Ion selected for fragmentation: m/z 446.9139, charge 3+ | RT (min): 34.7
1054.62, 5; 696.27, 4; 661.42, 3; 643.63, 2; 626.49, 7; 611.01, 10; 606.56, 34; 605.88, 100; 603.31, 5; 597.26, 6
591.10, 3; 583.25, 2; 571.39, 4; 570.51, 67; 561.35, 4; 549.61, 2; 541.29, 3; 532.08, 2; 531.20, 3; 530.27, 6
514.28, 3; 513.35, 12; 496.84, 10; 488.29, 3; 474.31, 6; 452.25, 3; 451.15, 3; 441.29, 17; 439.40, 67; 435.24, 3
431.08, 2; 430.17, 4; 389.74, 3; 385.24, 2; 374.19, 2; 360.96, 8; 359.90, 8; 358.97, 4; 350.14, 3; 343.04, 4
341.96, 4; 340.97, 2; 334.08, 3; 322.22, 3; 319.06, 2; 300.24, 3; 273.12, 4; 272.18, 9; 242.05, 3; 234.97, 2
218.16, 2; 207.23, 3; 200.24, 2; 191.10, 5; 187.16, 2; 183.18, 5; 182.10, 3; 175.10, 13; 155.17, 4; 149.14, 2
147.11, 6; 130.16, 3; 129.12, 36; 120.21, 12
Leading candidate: KAFDSFIGAARR (secure)
Precursor mass error: -0.4 ppm; Share of listed intensity explained: 56%; Bonds covered: 7 of 11; Residues the ladder does not order: S5-F6, G8-R11
Fragment annotation: 120.21 -> immonium F, 175.10 -> y(1), 182.10 -> b(2)-H2O, 200.24 -> b(2), 322.22 -> y(6)++, 385.24 -> y(3)-NH3, 439.40 -> y(8)++, 441.29 -> precursor-H2O+++, 496.84 -> y(9)++, 513.35 -> y(5)-NH3, 514.28 -> y(5)-NH3 M+1, 530.27 -> y(5), 570.51 -> y(10)++, 605.88 -> y(11)++, 696.27 -> b(6)

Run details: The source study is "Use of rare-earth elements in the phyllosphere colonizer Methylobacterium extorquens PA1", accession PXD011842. Organism of origin: Methylorubrum extorquens PA1. Experimental condition: strain: PA1; material: bacterial cells; setting: in planta (Arabidopsis thaliana phyllosphere). For digestion, trypsin was used. These are HCD spectra acquired on Orbitrap Fusion. Fragment masses are of low resolution, good to about 0.5 m/z.